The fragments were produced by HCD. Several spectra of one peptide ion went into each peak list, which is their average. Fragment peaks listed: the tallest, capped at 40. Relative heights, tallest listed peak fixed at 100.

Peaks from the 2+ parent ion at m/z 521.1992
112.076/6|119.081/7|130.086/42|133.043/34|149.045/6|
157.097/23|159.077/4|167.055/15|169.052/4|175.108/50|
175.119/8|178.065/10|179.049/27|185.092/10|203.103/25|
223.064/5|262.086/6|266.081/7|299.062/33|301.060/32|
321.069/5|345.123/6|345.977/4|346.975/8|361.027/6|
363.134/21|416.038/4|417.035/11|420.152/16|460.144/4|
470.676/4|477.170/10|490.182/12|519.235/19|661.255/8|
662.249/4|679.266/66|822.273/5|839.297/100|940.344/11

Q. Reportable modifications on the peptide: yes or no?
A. Yes, the peptide has carbamidomethylation on C3, carbamidomethylation on C4 and carbamidomethylation on C8.

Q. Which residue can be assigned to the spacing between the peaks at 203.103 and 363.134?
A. The gap is 160.031, which matches cysteine (C) with carbamidomethylation, residue mass 160.031.

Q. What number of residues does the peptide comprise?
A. Length: 8 residues.

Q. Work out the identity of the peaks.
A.
  179.05 y1+
  266.08 y2+
  519.24 y4+
  839.30 y6+
  420.15 y6++
  940.34 y7+
  470.68 y7++
  203.10 b2+
  363.13 b3+
  679.27 b5+
  822.27 y6-NH3+
  185.09 b2-H2O+
  345.12 b3-H2O+
  661.26 b5-H2O+
  175.11 a2+
  262.09 int(TC(+57.02))
  321.07 int(C(+57.02)C(+57.02))
  477.17 int(C(+57.02)C(+57.02)R)
  133.04 immonium C(cam)
  662.25 b5-H2O+ isotope

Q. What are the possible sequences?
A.
- TTC(+57.02)C(+57.02)RPSC(+57.02) (high, 99%)

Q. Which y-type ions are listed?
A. y1, y2, y4, y6 and y7.

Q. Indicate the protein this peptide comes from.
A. Keratin-associated protein 4-1 (KRTAP4-1, Q9BYQ7), residues 57 to 64 (other genes whose proteins hold it: 8).